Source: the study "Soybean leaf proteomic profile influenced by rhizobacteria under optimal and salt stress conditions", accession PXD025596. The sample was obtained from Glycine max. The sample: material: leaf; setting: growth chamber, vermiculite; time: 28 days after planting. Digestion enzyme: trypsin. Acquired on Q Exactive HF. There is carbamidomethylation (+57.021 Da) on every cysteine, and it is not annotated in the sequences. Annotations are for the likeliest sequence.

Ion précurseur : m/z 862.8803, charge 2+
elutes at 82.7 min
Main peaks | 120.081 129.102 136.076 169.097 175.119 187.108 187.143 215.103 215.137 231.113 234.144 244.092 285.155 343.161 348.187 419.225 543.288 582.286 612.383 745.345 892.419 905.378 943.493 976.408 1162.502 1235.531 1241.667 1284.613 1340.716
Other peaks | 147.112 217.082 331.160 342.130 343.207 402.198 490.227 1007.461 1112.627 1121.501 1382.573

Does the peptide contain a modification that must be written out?
No, none.

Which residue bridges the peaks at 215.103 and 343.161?
The separation is 128.058, consistent with glutamine (Q) at residue mass 128.059.

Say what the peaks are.
419.225 -> y4, 244.092 -> int. DQ, 582.286 -> y5, 343.161 -> b3, 348.187 -> y3, 234.144 -> y2, 745.345 -> y6, 136.076 -> immonium Y, 215.103 -> b2, 120.081 -> immonium F, 1235.531 -> y10, 892.419 -> y7, 187.108 -> a2, 129.102 -> y1-H2O, 490.227 -> b4, 402.198 -> y4-NH3, 331.160 -> y3-NH3, 1121.501 -> y9, 147.112 -> y1

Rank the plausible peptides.
VDQFNNDFYYANSK
How sure: confident, 99%

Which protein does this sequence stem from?
GDSL esterase/lipase (GLYMA_15G089000, C6T9R1), residues 260 to 273.

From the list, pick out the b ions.
b2, b3 and b4.

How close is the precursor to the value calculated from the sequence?
-1.0 ppm, based on a calculated m/z of 862.8812.

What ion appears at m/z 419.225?
Identity of m/z 419.225: y4 - the last 4 residues (ANSK), charge 1+.